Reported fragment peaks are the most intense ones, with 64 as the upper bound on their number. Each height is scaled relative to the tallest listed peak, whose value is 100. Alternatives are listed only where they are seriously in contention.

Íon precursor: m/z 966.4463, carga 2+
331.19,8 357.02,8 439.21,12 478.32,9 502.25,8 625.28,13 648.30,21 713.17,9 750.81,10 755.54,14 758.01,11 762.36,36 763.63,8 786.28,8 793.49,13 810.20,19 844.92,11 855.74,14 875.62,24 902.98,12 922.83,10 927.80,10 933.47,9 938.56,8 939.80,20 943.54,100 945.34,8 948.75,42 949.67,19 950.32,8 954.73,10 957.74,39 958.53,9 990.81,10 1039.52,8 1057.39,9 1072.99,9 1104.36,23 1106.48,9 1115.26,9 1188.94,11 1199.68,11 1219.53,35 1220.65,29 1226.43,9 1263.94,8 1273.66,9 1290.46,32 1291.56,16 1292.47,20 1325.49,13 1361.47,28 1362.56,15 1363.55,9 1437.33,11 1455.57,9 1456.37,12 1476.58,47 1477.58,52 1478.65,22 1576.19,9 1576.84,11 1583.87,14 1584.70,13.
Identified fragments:
* 478.32 = y4
* 648.30 = y6 +GL
* 762.36 = y7 +N
* 875.62 = y8 +L
* 1104.36 = y10 +ND
* 1219.53 = y11 +D
* 1290.46 = y12 +A
* 1361.47 = y13 +A
* 1476.58 = y14 +D
* 844.92 = y16(2+) +LV
* 357.02 = b3 +QDL
* 713.17 = b7
* 1057.39 = b10 +DND
* 1583.87 = b15
* 331.19 = y3-18
* 439.21 = b4-17
* 625.28 = b6-17
* 810.20 = b8-18
* 1039.52 = b10-18
* 957.74 = prec-18(2+)
* 1220.65 = y11+i
* 1291.56 = y12+i
* 1362.56 = y13+i
* 1477.58 = y14+i
* 1584.70 = b15+i
Likeliest peptide: QDLVDAADNDLNGLEDSK - firm
Modifications: none; Elemental formula: C78H126N22O35; Theoretical neutral mass: 1930.8756 Da; Precursor error: +1.3 ppm; Intensity explained: 49%; Backbone bonds with an ion: 12 of 17; Neutral mass: 1930.878 Da; Order not shown by the fragments: Q1-D2, N9-D10, G13-L14, D16-K18

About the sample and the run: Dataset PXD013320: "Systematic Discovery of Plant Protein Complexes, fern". Sampled organism(s): Ceratopteris richardii. The sample: run type: fraction series; material: frond extract; extract: native extract, size exclusion chromatography. Protease for the digest: trypsin. Acquisition was done on Orbitrap Fusion. Fragment m/z values are accurate only to about 0.5.